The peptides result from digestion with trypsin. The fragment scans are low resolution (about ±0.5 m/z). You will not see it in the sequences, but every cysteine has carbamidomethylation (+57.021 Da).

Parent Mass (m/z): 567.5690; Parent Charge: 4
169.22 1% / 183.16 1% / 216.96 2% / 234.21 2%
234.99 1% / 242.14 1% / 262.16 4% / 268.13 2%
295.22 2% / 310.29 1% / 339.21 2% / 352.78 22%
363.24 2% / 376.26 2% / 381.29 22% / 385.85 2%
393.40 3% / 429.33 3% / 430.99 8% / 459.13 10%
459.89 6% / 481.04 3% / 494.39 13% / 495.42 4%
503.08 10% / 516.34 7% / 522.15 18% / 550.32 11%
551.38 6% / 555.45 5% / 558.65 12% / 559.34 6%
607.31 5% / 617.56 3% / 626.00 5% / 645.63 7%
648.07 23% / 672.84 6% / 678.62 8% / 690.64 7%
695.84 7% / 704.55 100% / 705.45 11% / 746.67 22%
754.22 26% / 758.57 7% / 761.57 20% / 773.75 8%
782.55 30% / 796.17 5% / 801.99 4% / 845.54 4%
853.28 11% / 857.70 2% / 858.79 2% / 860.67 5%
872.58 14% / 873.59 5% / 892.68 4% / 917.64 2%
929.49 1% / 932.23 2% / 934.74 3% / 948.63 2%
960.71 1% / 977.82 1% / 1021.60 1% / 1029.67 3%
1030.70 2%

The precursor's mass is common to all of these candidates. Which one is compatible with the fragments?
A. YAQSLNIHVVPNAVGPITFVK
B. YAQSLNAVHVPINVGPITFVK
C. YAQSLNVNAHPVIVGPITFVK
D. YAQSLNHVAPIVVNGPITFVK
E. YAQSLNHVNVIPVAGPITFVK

C, sequence YAQSLNVNAHPVIVGPITFVK. Matched b and y ions per candidate: 16 for A, 16 for B, 19 for C, 14 for D and 14 for E.

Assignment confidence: very high, 99%
Peak assignments: 393.40 y3 | 494.39 y4 | 704.55 y6 | 352.78 y6++ | 761.57 y7 | 381.29 y7++ | 860.67 y8 | 746.67 y14++ | 796.17 y15++ | 853.28 y16++ | 678.62 y19+++ | 363.24 b3 | 648.07 b12++ | 754.22 b14++ | 782.55 b15++ | 872.58 b8-H2O | 773.75 b15-H2O++ | 495.42 y4 M+1 | 705.45 y6 M+1